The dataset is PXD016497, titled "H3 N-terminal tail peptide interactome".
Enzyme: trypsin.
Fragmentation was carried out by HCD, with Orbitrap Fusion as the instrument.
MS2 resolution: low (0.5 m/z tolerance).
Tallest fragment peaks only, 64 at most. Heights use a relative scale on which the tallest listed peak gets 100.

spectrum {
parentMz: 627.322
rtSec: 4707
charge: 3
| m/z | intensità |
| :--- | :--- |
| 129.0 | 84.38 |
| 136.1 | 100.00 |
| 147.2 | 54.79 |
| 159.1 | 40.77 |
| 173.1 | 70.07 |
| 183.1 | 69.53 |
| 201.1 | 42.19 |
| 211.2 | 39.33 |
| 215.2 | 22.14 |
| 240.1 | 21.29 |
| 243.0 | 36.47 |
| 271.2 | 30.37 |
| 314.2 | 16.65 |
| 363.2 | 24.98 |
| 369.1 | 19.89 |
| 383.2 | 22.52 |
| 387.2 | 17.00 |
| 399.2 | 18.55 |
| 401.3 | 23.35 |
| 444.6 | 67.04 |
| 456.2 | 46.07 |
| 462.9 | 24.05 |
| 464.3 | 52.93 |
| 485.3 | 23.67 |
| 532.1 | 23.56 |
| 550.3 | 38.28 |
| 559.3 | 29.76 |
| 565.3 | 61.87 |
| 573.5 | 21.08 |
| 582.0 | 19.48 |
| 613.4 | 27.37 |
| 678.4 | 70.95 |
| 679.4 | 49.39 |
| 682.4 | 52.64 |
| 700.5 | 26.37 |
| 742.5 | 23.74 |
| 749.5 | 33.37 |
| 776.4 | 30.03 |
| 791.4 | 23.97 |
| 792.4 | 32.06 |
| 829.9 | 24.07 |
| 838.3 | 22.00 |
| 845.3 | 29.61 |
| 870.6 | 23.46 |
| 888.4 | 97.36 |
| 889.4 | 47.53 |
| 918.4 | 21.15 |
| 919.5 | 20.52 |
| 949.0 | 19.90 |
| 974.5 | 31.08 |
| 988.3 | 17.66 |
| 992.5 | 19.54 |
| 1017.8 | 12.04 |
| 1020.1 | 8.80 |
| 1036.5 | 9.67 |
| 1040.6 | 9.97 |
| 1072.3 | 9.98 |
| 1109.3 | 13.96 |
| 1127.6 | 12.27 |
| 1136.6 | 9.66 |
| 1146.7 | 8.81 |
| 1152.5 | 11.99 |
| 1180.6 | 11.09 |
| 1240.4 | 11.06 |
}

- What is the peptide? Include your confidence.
  EALEKEYEPLLTWMK
Assignment confidence: 0.99

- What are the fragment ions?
  147.2 is y1 | 464.3 is y3 | 565.3 is y4 | 678.4 is y5 | 791.4 is y6 | 888.4 is y7 | 444.6 is y7++ | 1180.6 is y9 | 201.1 is b2 | 314.2 is b3 | 992.5 is b8 | 870.6 is y7-H2O | 582.0 is y9-H2O++ | 682.4 is b6-H2O | 173.1 is a2 | 136.1 is Imm-Y | 159.1 is Imm-W | 889.4 is y7 isotope

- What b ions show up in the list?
  b2, b3 and b8.